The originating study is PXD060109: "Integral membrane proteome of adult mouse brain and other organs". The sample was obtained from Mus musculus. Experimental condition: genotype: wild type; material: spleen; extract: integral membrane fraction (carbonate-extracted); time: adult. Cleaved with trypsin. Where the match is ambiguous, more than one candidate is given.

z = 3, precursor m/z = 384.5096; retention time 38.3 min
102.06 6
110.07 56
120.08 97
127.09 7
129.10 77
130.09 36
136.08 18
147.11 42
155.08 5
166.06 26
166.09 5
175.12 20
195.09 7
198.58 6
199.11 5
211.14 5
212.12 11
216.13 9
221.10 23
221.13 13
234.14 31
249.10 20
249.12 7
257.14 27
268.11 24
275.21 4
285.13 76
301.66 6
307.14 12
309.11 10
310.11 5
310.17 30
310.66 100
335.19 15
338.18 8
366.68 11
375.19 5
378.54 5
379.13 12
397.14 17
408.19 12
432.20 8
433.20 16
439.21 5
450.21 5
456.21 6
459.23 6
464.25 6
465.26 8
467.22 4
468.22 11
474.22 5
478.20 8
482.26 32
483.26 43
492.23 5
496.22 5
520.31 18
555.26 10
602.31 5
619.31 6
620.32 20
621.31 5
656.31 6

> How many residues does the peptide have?
The peptide is 10 residues long.

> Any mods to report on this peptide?
Yes, this peptide has carbamidomethylation on C9.

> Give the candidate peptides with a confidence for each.
HGDSVTFTC(cam)K
Conf.: very high

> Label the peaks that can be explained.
{"120.08": "imm. F", "129.10": "y1-H2O", "110.07": "imm. H", "147.11": "y1", "130.09": "y1-NH3", "397.14": "b4", "408.19": "y3", "307.14": "y2", "379.13": "b4-H2O", "555.26": "y4", "478.20": "b5-H2O", "195.09": "b2", "656.31": "y5", "496.22": "b5", "310.11": "b3"}

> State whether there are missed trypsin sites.
No missed sites.

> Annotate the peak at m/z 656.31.
The ion at m/z 656.31 is y5, corresponding to the last 5 residues (TFTCK), charge 1+.

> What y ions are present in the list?
y1, y2, y3, y4 and y5.

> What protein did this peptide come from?
Complement receptor type 2 (Cr2, P19070), residues 102 to 111 (other genes whose proteins hold it: 1).